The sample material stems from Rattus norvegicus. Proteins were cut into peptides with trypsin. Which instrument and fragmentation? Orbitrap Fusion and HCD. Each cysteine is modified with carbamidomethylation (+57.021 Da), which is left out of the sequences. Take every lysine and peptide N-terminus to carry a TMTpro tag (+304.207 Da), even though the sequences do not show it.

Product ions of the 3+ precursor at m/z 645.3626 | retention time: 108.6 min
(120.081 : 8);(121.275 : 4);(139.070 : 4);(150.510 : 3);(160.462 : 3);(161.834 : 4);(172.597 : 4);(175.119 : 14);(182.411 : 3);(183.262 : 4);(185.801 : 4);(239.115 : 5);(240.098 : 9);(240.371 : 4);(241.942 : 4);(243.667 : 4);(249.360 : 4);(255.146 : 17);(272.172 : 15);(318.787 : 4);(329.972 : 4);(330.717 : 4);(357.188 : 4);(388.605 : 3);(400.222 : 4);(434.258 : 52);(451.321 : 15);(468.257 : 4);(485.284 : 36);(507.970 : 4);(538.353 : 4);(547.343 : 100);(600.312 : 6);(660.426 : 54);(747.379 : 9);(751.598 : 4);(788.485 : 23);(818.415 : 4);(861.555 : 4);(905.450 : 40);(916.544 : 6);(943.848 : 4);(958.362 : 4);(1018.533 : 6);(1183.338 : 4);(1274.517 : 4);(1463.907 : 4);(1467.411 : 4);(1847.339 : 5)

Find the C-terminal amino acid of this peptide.
R = arginine.

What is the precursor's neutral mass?
Evaluating 3 × (m/z − 1.00728) gives 1933.066 Da.

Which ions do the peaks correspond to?
b(2) = 547.343 | b(3) = 660.426 | b(1) = 434.258 | y(8) = 905.450 | y(4) = 485.284 | b(4) = 788.485 | y(2)-NH3 = 255.146 | y(2) = 272.172 | y(1) = 175.119 | y(6) = 747.379 | imm F = 120.081 | y(9) = 1018.533 | y(5) = 600.312 | b(5) = 916.544 | y(7) = 818.415 | y(4)-NH3 = 468.257 | int QISA = 400.222

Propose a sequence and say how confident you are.
1. ELLQQISAFDNVPR - 0.99

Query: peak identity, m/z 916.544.
It is b(5) at m/z 916.544: the first 5 residues (ELLQQ), charge 1+.

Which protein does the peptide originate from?
Cell growth-regulating nucleolar protein (Lyar, Q6AYK5), residues 96 to 109.